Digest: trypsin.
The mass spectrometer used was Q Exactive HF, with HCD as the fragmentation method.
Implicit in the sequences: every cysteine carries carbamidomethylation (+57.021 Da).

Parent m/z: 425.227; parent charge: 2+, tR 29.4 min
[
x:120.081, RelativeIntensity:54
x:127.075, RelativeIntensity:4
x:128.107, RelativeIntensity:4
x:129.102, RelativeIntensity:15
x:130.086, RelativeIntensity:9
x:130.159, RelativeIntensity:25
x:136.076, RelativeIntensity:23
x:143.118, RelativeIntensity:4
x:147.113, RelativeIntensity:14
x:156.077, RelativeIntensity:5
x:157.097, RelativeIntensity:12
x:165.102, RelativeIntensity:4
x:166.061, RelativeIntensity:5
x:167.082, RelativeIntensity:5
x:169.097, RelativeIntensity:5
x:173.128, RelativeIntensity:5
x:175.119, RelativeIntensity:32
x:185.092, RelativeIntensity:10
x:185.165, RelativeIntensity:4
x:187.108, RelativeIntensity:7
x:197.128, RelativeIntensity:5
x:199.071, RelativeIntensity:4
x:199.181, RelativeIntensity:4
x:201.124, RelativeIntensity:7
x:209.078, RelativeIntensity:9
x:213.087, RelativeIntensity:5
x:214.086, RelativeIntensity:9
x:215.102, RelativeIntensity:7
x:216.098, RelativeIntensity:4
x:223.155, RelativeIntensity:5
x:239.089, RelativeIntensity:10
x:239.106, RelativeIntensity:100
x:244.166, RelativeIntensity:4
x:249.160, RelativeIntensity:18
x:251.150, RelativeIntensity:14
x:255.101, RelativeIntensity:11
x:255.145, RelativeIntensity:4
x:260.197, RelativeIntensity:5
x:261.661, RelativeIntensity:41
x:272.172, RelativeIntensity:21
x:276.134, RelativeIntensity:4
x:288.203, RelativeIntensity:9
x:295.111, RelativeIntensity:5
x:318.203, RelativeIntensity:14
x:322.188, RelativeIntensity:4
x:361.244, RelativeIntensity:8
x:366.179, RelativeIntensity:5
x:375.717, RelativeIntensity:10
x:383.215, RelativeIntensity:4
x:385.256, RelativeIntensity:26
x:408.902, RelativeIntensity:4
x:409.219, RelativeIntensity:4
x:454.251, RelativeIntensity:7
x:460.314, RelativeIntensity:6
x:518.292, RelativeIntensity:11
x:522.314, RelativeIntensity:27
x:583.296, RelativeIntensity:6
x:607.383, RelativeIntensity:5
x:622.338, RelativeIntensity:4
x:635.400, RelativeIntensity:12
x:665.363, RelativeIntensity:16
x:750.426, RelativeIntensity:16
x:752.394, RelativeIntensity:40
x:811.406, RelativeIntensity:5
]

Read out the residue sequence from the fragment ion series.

Precursor neutral mass is 848.439 Da (m/z 425.227, charge state 2+).

The y series goes from the C-terminus, and its starting value is water plus a proton (19.018):
y1 175.119: +156.101 = R
y2 288.203: +113.084 = L/I
y4 518.292: +230.089 = tentatively E + T, or M + V, order unknown
y5 665.363: +147.071 = F
y6 752.394: +87.031 = S
MH+ minus the last y ion: 97.05 = P

The steps fix PSF(230.089 Da)LR, where a mass stands for residues that they leave open. I and L are not distinguished.

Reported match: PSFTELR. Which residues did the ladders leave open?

TE accounts for the 230.089 gap (calc. 230.090).
Peptide mass: 848.439 Da (calculated).

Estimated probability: 95%
Fragment assignments: 120.081 = imm(F) | 157.097 = a2+ | 167.082 = b2-H2O+ | 175.119 = y1+ | 185.092 = b2+ | 288.203 = y2+ | 518.292 = y4+ | 665.363 = y5+ | 752.394 = y6+